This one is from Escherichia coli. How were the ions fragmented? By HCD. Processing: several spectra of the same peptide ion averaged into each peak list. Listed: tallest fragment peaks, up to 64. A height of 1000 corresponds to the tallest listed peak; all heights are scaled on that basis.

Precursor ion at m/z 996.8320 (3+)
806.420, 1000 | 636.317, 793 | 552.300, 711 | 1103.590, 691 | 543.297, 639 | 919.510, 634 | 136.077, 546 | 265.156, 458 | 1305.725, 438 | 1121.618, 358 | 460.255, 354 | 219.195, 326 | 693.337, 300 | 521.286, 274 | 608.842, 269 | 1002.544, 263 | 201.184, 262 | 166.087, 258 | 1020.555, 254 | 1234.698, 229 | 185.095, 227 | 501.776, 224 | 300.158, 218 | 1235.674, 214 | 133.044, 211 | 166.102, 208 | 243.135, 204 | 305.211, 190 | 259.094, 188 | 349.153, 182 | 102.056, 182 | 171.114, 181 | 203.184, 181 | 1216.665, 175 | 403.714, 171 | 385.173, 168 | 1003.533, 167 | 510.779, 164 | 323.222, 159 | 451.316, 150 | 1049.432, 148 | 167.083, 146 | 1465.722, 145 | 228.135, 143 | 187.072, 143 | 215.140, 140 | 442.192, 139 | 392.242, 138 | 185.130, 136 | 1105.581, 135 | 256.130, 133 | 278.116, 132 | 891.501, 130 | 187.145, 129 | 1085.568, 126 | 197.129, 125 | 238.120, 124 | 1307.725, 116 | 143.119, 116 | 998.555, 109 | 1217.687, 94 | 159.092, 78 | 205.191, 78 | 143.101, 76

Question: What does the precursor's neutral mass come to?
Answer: Evaluating 3 × (m/z − 1.00728) gives 2987.474 Da.

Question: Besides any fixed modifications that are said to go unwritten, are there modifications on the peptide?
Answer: Yes, the peptide carries an iTRAQ 8-plex tag on the N-terminus, deamidation on N3 and carbamidomethylation on C11.

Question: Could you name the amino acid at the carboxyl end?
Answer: Phenylalanine (F)

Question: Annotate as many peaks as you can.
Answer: [(166.087, "y1 +F"), (265.156, "y2 +V"), (392.242, "b1 +(itraq8)-S"), (521.286, "b2 +E"), (636.317, "b3 +N(deam)"), (693.337, "b4 +G"), (806.420, "b5 +L"), (919.510, "b6 +L"), (1020.555, "b7 +T"), (1121.618, "b8 +T"), (1234.698, "b9 +I"), (1305.725, "b10 +A"), (1002.544, "b7-18"), (1003.533, "b7-17"), (1103.590, "b8-18"), (1216.665, "b9-18"), (891.501, "a6"), (143.119, "internal-GL-28"), (171.114, "internal-GL"), (185.130, "internal-IA"), (187.072, "internal-GE"), (187.145, "internal-LT-28"), (197.129, "internal-LT-18"), (215.140, "internal-LT"), (228.135, "internal-GAV"), (238.120, "internal-GPT-18"), (243.135, "internal-LE"), (256.130, "internal-GPT"), (278.116, "internal-NY"), (300.158, "internal-LEG"), (349.153, "internal-NYA"), (385.173, "internal-PTGE"), (102.056, "immonium E"), (133.044, "immonium C(cam)"), (136.077, "immonium Y"), (305.211, "whole tag"), (1217.687, "b9-18+i")]

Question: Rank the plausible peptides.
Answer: (itraq8)-SEN(deam)GLLTTIAC(cam)GPTGEVNYALEGAVF
Confidence: 0.99

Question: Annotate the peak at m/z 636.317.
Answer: That peak, m/z 636.317, is b3: the first 3 residues (SEN), charge 1+.

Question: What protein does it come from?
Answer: Glycerol kinase (glpK, P0A6F3), residues 283 to 308.